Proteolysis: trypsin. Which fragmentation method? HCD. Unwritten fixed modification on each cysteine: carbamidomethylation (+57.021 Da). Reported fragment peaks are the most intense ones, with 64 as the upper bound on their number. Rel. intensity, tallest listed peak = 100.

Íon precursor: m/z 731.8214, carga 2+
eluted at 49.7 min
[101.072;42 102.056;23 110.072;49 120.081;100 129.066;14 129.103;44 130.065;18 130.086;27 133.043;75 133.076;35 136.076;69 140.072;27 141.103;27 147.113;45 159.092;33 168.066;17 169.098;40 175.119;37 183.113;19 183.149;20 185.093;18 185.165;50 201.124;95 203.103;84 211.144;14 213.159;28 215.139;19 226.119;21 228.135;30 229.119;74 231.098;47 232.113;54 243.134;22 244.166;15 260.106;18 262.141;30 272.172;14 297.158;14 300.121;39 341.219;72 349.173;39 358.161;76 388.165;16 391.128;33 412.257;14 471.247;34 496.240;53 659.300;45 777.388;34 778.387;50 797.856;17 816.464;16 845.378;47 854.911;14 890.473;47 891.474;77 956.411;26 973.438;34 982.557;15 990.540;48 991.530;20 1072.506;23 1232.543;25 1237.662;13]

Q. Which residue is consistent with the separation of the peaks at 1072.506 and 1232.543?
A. The gap comes to 160.037. The residue that fits is cysteine (C) with carbamidomethylation, residue mass 160.031.

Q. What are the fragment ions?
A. 120.081 imm. F | 203.103 a(2) | 133.043 imm. C(cam) | 136.076 imm. Y | 496.240 y(4) | 231.098 b(2) | 845.378 y(6) | 147.113 y(1) | 659.300 y(5) | 129.103 y(1)-H2O | 101.072 imm. Q | 349.173 y(3) | 973.438 y(7) | 159.092 imm. W | 391.128 b(3) | 262.141 y(2) | 130.086 y(1)-NH3 | 956.411 y(7)-NH3 | 1232.543 y(9) | 1072.506 y(8) | 102.056 imm. E | 388.165 int. CVQ

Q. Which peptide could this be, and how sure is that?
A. TECVQWYFSDK, probability 0.99
Likely interfering peptide: DIELVISQANTTR, 2+, precursor 730.40. Ions: 175.119 y(1) | 229.119 b(2) | 358.161 b(3) | 471.247 b(4) | 777.388 y(7) | 890.473 y(8)